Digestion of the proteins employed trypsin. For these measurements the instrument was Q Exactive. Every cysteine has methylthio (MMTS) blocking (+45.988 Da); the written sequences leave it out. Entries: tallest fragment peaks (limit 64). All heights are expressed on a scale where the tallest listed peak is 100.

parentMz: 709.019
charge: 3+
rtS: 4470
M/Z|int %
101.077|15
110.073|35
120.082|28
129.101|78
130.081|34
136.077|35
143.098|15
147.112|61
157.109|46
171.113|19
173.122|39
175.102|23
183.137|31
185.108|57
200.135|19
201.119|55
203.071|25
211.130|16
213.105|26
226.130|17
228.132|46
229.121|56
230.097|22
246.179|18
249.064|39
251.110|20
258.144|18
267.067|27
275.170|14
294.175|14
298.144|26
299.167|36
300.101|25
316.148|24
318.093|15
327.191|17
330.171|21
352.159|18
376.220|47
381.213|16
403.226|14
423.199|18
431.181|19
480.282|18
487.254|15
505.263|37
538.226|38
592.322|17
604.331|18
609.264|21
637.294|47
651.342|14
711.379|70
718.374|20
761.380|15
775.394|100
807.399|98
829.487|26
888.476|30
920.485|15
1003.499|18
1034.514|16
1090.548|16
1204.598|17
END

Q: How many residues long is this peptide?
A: Length: 20 residues.

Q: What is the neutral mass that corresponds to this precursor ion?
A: Take the m/z, subtract 1.00728, multiply what remains by 3, and you get 2124.035 Da.

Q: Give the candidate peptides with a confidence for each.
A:
* VDHADVAVLDSDLGNVETQK [99%]

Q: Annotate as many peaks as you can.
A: {"y7": 775.394, "b8": 807.399, "y1-H2O": 129.101, "y1": 147.112, "b6": 637.294, "y3": 376.220, "b5": 538.226, "y4": 505.263, "immonium H": 110.073, "y8": 888.476, "internal-LDS": 316.148, "y6": 718.374, "internal-LDSD": 431.181, "b3": 352.159, "b4": 423.199, "y2-NH3": 258.144, "y9": 1003.499, "y5": 604.331, "y10": 1090.548, "b9": 920.485, "y4-H2O": 487.254, "internal-DSD": 318.093, "y2": 275.170}

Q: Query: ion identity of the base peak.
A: It is y7 at m/z 775.394: the last 7 residues (GNVETQK), charge 1+.

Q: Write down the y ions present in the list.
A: y1, y2, y3, y4, y5, y6, y7, y8, y9 and y10.

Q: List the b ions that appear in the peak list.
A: b3, b4, b5, b6, b8 and b9.